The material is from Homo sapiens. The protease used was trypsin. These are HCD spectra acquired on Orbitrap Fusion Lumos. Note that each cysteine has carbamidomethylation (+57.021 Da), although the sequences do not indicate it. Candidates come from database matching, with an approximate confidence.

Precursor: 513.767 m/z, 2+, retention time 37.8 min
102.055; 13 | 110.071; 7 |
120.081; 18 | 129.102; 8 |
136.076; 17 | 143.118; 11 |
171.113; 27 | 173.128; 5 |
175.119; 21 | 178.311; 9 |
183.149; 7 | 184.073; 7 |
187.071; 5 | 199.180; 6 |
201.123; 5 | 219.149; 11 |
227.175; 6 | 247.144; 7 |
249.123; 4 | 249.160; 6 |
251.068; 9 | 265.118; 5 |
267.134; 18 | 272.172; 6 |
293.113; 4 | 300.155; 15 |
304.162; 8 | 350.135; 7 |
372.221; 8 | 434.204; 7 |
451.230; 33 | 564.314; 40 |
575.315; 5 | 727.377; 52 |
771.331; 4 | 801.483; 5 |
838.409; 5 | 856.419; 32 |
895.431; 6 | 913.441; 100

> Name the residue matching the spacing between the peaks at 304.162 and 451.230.
Peak-to-peak difference 147.068; matches phenylalanine (F), residue mass 147.068.

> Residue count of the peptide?
Length: 8 residues.

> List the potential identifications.
LGEYLFER (almost certain, 99%)

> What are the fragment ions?
imm E 102.055, imm F 120.081, imm Y 136.076, a2+ 143.118, b2+ 171.113, y1+ 175.119, GE internal 187.071, EY-CO internal 265.118, EY internal 293.113, b3+ 300.155, y2+ 304.162, GEY internal 350.135, y3-NH3+ 434.204, y3+ 451.230, y4+ 564.314, y5+ 727.377, y6-H2O+ 838.409, y6+ 856.419, y7-H2O+ 895.431, y7+ 913.441

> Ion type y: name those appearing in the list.
y1, y2, y3, y4, y5, y6 and y7.